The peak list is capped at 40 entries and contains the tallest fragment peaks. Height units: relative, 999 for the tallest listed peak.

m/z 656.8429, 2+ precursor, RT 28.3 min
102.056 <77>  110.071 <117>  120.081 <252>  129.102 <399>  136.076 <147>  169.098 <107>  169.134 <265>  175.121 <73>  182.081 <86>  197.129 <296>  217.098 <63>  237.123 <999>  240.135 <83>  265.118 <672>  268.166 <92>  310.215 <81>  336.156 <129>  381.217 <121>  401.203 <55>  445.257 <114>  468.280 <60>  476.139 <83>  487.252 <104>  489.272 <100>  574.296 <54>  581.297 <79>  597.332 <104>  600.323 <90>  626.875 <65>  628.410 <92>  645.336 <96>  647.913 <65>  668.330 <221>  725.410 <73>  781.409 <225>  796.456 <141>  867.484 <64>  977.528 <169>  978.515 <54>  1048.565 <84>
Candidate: TYAPVISAEKAY
Chance of being right: 99%
PTMs: none | Elemental formula: C61H93N13O19 | Theoretical neutral mass: 1311.6711 Da | Matched intensity: 67% | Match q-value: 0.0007 | Measured neutral mass: 1311.671 Da | Residues the ladder does not order: T1-Y2, P4-V5, A8-E9, K10-A11
Peak assignments: 182.08 -> y1, 381.22 -> y3, 581.30 -> y5, 668.33 -> y6, 781.41 -> y7, 977.53 -> y9, 489.27 -> y9++, 1048.57 -> y10, 265.12 -> b2, 336.16 -> b3, 237.12 -> a2, 169.10 -> AP internal, 169.13 -> PV-CO internal, 197.13 -> PV internal, 268.17 -> APV internal, 310.22 -> PVI internal, 401.20 -> ISAE internal, 468.28 -> PVISA internal, 597.33 -> PVISAE internal, 102.06 -> imm(E), 136.08 -> imm(Y)

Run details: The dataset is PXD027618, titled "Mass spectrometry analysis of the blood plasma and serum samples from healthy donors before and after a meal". Sample: Homo sapiens. Enzyme field: none; sample not digested. Instrument | Q Exactive HF.